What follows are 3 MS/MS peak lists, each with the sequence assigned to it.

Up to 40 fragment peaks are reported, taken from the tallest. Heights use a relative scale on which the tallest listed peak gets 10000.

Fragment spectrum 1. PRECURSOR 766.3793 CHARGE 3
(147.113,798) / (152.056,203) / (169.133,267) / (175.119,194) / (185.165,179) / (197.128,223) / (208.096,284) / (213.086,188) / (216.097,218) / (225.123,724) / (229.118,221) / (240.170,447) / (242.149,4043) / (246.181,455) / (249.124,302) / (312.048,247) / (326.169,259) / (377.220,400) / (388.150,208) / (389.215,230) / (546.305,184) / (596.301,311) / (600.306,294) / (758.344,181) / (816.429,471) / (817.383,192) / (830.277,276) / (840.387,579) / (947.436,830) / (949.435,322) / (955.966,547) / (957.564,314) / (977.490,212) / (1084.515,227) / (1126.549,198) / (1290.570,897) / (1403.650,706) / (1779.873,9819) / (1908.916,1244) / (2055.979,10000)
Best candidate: LQFEPAGRPESPGDYYLMVK (strong)
Fragment ions: 147.11 is y1, 225.12 is b2-NH3, 242.15 is b2, 246.18 is y2, 377.22 is y3, 389.22 is b3, 816.43 is y6, 1779.87 is y16, 1908.92 is y17, 2055.98 is y18

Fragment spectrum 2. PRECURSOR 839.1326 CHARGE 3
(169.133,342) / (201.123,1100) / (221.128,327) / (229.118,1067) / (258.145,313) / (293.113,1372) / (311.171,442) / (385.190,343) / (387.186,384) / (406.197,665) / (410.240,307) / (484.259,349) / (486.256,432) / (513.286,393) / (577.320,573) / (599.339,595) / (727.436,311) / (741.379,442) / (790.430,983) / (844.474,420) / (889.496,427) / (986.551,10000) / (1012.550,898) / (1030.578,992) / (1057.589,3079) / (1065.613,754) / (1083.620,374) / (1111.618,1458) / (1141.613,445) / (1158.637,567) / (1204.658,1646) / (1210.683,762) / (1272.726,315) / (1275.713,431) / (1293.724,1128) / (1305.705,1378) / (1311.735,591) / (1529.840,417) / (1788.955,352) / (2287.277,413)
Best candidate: VETGVLKPGMVVTFAPVNVTTEVK (very strong)
Fragment ions: 201.12 is a2, 229.12 is b2, 258.15 is int. TGV, 311.17 is int. PVN, 385.19 is int. PGMV, 387.19 is b4, 410.24 is int. PVNV, 484.26 is int. PGMVV, 486.26 is b5, 577.32 is y5, 599.34 is b6, 727.44 is b7, 790.43 is y7, 889.50 is y8, 986.55 is y9, 1012.55 is b10, 1057.59 is y10, 1083.62 is a11, 1111.62 is b11, 1204.66 is y11, 1210.68 is b12, 1293.72 is b13-H2O, 1305.71 is y12, 1311.74 is b13, 1529.84 is b15, 1788.96 is y17, 2287.28 is y22

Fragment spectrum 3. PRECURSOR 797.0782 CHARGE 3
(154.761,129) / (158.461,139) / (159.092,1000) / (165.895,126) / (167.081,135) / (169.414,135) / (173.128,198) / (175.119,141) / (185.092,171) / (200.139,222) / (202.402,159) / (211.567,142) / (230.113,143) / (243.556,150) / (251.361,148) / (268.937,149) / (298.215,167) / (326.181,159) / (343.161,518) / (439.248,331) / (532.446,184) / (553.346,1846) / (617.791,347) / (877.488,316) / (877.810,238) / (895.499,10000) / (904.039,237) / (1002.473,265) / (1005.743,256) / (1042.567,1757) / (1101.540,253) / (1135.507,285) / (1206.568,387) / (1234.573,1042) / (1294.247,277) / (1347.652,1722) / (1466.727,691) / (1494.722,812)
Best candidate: GVDESGADRFTVLFPSGTPLPAR (strong)
Fragment ions: 167.08 is int. PS-H2O, 175.12 is y1, 185.09 is int. PS, 326.18 is y3-NH3, 343.16 is int. PSGT, 439.25 is y9-H2O²⁺, 553.35 is y5, 617.79 is b12²⁺, 877.49 is y9-H2O, 895.50 is y9, 1042.57 is y10, 1135.51 is b11, 1206.57 is a12, 1234.57 is b12, 1347.65 is b13, 1466.73 is a14, 1494.72 is b14

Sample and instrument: Organism: Mus musculus. The protein sample was treated with trypsin for digestion. The data come from Q Exactive HF. The peak lists were processed by MaxQuant, which moves fragments of known charge to their 1+ m/z.